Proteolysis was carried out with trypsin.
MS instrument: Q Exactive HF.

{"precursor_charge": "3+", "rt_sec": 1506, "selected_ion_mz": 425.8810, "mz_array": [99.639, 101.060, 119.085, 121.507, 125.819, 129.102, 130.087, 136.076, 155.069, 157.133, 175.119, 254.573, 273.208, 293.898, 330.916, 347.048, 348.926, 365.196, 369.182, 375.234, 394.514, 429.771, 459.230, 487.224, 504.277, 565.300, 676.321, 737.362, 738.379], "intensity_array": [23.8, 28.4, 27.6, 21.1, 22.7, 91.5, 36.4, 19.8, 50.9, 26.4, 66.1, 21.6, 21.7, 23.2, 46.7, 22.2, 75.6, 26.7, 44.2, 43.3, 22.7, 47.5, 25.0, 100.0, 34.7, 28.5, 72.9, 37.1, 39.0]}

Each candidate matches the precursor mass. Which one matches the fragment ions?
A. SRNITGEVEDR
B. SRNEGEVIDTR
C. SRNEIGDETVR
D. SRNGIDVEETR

Choice C (SRNEIGDETVR).

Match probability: 99%
Marked peaks: b4 = 487.224 | y6 = 676.321 | y1 = 175.119 | y3 = 375.234 | y4 = 504.277 | a4 = 459.230